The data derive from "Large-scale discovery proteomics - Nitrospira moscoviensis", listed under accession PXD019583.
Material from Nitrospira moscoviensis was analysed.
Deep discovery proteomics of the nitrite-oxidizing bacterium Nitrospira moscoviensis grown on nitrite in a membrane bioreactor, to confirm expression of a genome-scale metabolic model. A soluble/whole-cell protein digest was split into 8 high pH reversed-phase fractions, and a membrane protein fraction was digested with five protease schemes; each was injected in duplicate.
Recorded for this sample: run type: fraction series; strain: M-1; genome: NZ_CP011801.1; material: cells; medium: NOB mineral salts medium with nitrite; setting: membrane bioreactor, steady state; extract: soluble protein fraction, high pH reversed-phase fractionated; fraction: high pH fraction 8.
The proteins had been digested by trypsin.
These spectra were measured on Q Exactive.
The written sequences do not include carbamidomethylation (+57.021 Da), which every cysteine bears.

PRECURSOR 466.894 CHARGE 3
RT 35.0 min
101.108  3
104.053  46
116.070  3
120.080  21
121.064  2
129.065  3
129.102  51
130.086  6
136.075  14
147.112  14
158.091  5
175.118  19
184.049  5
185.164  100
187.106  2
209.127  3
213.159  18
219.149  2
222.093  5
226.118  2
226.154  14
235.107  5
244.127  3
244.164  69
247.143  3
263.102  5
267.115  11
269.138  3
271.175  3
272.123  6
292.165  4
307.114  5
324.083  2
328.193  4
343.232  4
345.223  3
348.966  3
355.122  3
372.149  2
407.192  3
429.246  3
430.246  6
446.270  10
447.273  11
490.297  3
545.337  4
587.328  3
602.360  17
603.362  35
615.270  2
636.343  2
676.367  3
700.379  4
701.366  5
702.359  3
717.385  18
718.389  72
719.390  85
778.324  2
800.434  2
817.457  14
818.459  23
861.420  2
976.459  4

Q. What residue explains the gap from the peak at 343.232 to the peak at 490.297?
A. The interval measures 147.065 and matches phenylalanine (F), residue mass 147.068.

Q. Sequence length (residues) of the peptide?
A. Residue count: 12.

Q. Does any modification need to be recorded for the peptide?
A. No, none.

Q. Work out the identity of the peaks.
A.
147.112	y1 +K
244.164	y2 +P
343.232	y3 +V
490.297	y4 +F
676.367	y6 +AD
976.459	y9 +DQG
129.102	y1-H2O
130.086	y1-NH3
226.154	y2-H2O
587.328	y5-H2O
267.115	a2
372.149	DQGA internal
407.192	YKD internal
101.108	imm(K)
104.053	imm(M)
120.080	imm(F)
136.075	imm(Y)

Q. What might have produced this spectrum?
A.
  MYKDQGADFVPK (almost certain, 99%)